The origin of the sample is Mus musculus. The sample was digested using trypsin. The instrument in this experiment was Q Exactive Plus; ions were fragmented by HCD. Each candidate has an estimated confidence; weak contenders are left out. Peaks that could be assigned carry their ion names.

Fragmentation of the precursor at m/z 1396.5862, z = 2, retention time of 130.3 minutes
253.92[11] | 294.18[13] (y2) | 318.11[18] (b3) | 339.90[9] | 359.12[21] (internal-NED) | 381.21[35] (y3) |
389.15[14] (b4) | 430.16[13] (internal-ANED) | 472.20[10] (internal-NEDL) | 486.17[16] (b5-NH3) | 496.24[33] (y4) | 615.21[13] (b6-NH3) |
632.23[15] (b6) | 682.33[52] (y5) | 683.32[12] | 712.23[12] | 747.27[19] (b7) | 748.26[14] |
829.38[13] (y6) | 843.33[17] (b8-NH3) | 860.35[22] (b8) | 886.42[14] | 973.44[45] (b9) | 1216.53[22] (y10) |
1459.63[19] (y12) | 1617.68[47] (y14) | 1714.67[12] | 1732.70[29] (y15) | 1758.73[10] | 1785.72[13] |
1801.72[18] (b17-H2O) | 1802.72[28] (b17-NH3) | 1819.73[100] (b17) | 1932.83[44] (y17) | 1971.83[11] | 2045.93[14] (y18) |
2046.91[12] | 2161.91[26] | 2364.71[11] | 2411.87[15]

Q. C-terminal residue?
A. Lysine (K).

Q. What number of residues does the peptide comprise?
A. 25 residues.

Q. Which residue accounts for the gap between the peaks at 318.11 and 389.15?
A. A difference of 71.04 is observed; it matches alanine (A), residue mass 71.04.

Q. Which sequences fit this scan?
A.
- ADMANEDLLSDGTNENESGFWDSFK - 99%

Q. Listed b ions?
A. b3, b4, b6, b7, b8, b9 and b17.

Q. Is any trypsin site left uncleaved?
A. No missed sites.